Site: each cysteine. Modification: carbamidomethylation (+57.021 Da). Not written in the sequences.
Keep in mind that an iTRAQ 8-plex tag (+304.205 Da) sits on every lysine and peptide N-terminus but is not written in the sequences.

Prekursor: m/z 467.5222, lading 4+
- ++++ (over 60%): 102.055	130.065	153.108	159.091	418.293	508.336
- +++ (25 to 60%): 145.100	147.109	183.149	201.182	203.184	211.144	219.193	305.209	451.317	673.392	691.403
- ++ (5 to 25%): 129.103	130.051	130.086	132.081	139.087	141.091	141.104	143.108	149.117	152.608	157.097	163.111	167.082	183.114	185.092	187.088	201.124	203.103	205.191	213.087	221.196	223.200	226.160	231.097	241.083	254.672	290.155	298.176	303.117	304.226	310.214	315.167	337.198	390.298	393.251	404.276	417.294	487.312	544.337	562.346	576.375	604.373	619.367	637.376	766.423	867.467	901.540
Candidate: IWSPLVTEEGK [almost certain, 99%]
Modifications: only the fixed ones | Elemental formula: C72[13C]14H139N19[15N]2O24 | Error: -6.2 ppm | Bonds covered: 9 of 10 | Residues whose order the peaks leave open: P4-L5
Peak identities: 451.317 (y1+) | 226.160 (y1++) | 508.336 (y2+) | 254.672 (y2++) | 637.376 (y3+) | 766.423 (y4+) | 867.467 (y5+) | 418.293 (b1+) | 604.373 (b2+) | 691.403 (b3+) | 901.540 (b5+) | 619.367 (y3-H2O+) | 673.392 (b3-H2O+) | 390.298 (a1+) | 576.375 (a2+) | 298.176 (int(SPL)) | 102.055 (Imm-E) | 159.091 (Imm-W) | 305.209 (tag ion)

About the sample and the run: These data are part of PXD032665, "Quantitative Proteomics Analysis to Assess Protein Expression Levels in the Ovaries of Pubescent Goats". The origin of the sample is Capra hircus. Conditions of this sample: strain: Anhui white goat; material: ovary; itraq mix: prepubertal and pubertal ovaries. Proteolysis was carried out with trypsin. The experiment used Q Exactive HF as its mass spectrometer.